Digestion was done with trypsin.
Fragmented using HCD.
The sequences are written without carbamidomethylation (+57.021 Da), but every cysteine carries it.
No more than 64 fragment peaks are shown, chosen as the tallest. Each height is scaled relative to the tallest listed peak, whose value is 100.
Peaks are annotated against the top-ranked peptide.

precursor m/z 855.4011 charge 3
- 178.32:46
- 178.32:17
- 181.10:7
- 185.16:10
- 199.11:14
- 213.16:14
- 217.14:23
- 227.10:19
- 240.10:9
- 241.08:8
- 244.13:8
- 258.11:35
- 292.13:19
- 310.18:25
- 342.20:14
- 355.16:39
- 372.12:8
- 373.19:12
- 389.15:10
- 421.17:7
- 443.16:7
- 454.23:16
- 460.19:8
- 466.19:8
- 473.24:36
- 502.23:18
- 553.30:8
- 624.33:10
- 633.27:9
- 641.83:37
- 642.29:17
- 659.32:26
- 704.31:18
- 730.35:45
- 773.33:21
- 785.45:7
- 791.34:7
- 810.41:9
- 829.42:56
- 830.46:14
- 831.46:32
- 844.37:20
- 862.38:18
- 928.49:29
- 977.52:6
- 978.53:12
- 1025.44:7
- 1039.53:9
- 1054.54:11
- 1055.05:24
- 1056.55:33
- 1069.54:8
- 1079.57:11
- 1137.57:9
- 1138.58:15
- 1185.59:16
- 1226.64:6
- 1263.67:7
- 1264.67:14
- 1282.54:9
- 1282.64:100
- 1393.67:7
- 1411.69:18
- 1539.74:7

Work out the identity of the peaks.
internal EP-28: 199.11
a2: 217.14
internal EP: 227.10
internal QE-18: 240.10
internal QE: 258.11
internal YQ: 292.13
y2: 310.18
internal QEP: 355.16
b3: 373.19
internal QEM: 389.15
internal YQE: 421.17
internal PEQV: 454.23
internal QEMA: 460.19
y3: 473.24
b4: 502.23
internal PEQVV: 553.30
internal PEQVVA: 624.33
b5: 633.27
y10^2: 641.83
y4-17: 642.29
y4: 659.32
b6: 704.31
y5: 730.35
b7-18: 773.33
b7: 791.34
y6: 829.42
b8-18: 844.37
b8: 862.38
y7: 928.49
b9: 1025.44
y8-17: 1039.53
y8: 1056.55
y9: 1185.59
b11: 1282.54
y10: 1282.64
y11-18: 1393.67
y11: 1411.69
y12: 1539.74

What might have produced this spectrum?
MIQEMASAYQEPEQVVAWYYK - 99%

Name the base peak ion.
Identity of m/z 1282.64: y10 - the last 10 residues (PEQVVAWYYK), charge 1+.

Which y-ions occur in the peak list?
y2, y3, y4, y5, y6, y7, y8, y9, y10, y11 and y12.

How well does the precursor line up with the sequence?
Error in ppm: +2.0 (calculated m/z 855.3994).

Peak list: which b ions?
b3, b4, b5, b6, b7, b8, b9 and b11.